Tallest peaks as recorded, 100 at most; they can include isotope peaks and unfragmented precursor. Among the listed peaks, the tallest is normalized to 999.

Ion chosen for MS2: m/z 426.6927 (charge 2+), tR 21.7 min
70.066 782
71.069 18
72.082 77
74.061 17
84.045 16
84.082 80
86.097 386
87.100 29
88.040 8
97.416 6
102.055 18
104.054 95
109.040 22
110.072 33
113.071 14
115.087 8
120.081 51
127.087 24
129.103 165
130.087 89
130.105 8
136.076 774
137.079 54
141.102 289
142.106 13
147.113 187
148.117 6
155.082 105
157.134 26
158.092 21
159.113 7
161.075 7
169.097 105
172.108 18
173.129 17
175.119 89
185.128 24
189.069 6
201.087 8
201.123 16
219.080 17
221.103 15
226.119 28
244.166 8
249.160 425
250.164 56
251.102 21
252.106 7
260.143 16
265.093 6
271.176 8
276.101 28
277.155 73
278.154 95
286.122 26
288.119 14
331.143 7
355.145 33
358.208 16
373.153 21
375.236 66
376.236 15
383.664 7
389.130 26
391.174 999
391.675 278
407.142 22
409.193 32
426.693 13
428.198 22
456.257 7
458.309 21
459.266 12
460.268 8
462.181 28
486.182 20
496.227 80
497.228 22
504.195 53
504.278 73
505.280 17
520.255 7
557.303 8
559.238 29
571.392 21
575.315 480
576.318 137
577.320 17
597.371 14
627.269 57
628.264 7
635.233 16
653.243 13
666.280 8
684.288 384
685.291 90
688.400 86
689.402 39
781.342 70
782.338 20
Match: APGMSMMK
How sure: near certain
Theoretical neutral mass: 851.3704 Da | Precursor error: +0.6 ppm | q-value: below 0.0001
Assigned peaks: 70.07 is Imm-P, 71.07 is Imm-P 13C, 84.08 is Imm-K-17, 104.05 is Imm-M, 127.09 is int PG-28, 129.10 is y1-18, 130.09 is y1-17, 130.11 is y1-18 13C, 141.10 is a2, 142.11 is a2 13C, 147.11 is y1, 148.12 is y1 13C, 155.08 is int PG, 161.08 is int GM-28, 169.10 is b2, 189.07 is int GM, 219.08 is int MS, 226.12 is b3, 260.14 is y2-18, 276.10 is int GMS, 278.15 is y2, 286.12 is int PGM, 373.15 is int PGMS, 391.17 is y7(2+), 391.68 is y7(2+) 13C, 407.14 is int GMSM, 409.19 is y3, 426.69 is precursor(2+), 496.23 is y4, 497.23 is y4 13C, 504.20 is int PGMSM, 627.27 is y5, 628.26 is y5 13C, 635.23 is int PGMSMM, 666.28 is y6-18, 684.29 is y6, 685.29 is y6 13C, 781.34 is y7, 782.34 is y7 13C

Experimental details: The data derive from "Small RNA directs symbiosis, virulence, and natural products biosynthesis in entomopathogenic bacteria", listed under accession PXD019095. The sample comes from Photorhabdus laumondii. Proteolytic enzyme: trypsin. What were the spectra measured on? Q Exactive.